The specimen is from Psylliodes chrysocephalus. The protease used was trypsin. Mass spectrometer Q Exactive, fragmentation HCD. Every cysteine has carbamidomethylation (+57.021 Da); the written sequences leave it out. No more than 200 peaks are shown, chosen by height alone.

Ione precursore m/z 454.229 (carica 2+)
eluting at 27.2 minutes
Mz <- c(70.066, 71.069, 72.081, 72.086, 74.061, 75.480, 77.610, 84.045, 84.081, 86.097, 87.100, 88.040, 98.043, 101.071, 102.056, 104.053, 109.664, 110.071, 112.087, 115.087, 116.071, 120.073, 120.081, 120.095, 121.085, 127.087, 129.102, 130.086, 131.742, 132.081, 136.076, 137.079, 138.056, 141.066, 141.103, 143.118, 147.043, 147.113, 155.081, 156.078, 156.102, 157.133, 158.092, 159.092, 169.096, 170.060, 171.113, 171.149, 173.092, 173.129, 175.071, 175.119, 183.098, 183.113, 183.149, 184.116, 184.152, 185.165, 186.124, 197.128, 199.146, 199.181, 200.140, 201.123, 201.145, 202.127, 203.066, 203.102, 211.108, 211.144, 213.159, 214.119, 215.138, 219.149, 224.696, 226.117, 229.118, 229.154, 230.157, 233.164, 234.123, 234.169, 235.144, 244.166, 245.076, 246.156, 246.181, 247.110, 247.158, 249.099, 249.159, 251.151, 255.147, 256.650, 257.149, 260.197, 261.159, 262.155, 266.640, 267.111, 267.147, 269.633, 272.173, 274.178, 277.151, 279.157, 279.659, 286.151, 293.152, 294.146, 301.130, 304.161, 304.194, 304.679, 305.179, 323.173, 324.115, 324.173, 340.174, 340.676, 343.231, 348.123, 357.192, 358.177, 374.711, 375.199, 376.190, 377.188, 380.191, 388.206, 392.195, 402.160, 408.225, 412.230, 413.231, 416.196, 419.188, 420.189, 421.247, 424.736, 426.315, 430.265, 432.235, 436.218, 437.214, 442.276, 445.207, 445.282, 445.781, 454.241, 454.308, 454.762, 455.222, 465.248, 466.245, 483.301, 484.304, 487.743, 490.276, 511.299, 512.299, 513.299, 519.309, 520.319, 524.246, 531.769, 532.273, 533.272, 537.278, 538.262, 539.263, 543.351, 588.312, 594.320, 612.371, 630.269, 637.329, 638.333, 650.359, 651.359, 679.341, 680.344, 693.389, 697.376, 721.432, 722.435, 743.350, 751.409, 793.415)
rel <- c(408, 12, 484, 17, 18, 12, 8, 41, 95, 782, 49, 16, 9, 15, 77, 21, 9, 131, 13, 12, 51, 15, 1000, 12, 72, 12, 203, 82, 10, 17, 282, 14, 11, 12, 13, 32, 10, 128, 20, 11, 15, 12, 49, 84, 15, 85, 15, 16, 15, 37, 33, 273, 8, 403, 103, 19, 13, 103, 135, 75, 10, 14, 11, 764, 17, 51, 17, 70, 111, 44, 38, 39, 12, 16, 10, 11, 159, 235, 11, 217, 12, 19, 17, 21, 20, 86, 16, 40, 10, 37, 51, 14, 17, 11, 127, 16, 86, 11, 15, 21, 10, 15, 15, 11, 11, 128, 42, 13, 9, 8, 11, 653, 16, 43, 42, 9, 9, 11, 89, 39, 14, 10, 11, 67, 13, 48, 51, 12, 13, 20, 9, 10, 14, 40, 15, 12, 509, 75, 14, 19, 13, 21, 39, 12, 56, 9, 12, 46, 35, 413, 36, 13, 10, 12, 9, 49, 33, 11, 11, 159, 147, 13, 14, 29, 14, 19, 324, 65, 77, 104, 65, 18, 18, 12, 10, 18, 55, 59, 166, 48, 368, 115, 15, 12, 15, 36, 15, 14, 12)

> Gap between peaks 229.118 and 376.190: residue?
The interval measures 147.072 and matches phenylalanine (F), residue mass 147.068.

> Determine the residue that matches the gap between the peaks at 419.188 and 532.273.
The spacing of 113.085 matches leucine or isoleucine (L/I), whose residue mass is 113.084.

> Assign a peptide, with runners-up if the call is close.
* EVFLDER - good, 90%

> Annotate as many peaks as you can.
ion	m/z
y1	175.119
y2	304.161
y3	419.188
y4	532.273
y4++	266.640
y5	679.341
y5++	340.174
b2	229.118
b3	376.190
y1-NH3	158.092
y2-H2O	286.151
y3-NH3	402.160
b2-H2O	211.108
b3-H2O	358.177
a1	102.056
a2	201.123
internal-FL-CO	233.164
internal-DE	245.076
internal-FL	261.159
immonium V	72.081
immonium E-H2O	84.045
immonium L/I	86.097
immonium D	88.040
immonium R-NH3	112.087
immonium F	120.081
immonium L/I 13C	87.100
immonium F 13C	121.085
a2 13C	202.127
internal-FL-CO 13C	234.169
y5++ 13C	340.676
y3 13C	420.189
y4 13C	533.272
y5 13C	680.344
Probably mixed in: RPTGVPLVYEAR (3+, m/z 453.26): y2 246.156, y3 375.199, b4 412.230, b5 511.299, y4 538.262, y5 637.329, b7 721.432